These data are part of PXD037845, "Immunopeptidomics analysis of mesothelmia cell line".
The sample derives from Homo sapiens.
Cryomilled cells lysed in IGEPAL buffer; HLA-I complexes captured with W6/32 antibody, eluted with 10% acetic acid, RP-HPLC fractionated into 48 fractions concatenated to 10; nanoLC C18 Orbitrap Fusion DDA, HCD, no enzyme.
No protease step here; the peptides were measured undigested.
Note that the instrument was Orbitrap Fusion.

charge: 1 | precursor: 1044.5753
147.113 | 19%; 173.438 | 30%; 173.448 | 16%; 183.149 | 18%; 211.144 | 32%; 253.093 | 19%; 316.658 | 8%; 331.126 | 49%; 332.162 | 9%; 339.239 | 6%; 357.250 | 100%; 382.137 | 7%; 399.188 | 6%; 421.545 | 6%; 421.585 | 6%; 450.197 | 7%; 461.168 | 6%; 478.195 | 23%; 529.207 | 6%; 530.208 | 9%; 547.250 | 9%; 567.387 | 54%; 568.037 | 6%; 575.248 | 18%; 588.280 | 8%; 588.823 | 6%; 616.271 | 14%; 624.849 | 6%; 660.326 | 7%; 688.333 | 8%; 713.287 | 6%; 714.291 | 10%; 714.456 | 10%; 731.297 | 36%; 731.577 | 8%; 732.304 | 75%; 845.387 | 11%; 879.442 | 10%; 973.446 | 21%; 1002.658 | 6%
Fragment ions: 147.113 = y1 +K, 357.250 = y3 +PL, 567.387 = y5 +PL, 714.456 = y6 +F, 331.126 = b3 +SDQ, 478.195 = b4 +F, 575.248 = b5 +P, 688.333 = b6 +L, 339.239 = y3-H2O, 461.168 = b4-NH3, 450.197 = a4, 547.250 = a5, 183.149 = int. PL-CO, 211.144 = int. PL
Proposed peptide: SDQFPLPLK
Certainty: secure
Modifications: none; Chemical formula: C49H77N11O14; Calculated mass: 1043.5651 Da; Mass error: +2.8 ppm; Source protein: Transportin-1 (TNPO1, Q92973); Species: Homo sapiens; Order not fixed by the main ion series: S1-Q3, P7-L8